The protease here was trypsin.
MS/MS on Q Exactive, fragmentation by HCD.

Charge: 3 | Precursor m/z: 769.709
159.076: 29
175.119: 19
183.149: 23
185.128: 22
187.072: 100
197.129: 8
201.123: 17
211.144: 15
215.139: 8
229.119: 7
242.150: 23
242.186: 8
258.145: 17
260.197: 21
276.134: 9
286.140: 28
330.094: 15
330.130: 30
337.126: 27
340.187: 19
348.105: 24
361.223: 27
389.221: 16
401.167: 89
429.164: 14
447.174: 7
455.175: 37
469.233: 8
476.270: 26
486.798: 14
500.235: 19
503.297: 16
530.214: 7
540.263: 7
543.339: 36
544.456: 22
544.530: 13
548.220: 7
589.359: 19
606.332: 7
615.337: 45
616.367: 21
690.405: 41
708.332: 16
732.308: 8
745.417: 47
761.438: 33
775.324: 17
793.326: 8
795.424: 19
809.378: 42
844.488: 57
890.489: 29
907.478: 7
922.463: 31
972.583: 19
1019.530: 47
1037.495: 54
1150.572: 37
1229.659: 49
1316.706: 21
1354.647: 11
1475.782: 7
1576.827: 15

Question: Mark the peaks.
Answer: y2 +LK at 260.197, y4 +SE at 476.270, y5 +L at 589.359, y6 +T at 690.405, y7 +A at 761.438, y8 +E at 890.489, y9 +E at 1019.530, y11 +PL at 1229.659, y11 2+ at 615.337, y12 +S at 1316.706, b2 +GE at 187.072, b3 +V at 286.140, b7 at 732.308, y2-H2O at 242.186, y11-H2O 2+ at 606.332, a2 at 159.076, a3 at 258.145, int(PC[Methylthio]T-H2O) at 330.094, int(EEA) at 330.130, int(PLE) at 340.187, int(PC[Methylthio]T) at 348.105, int(VPC[Methylthio]T) at 447.174, int(PLEE) at 469.233, int(PC[Methylthio]TVT) at 548.220

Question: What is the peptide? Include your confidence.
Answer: GEVPC[Methylthio]TVTSASPLEEATLSELK, 99%

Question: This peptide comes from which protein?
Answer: ATP synthase peripheral stalk subunit OSCP, mitochondrial (ATP5PO, P48047), residues 137 to 158.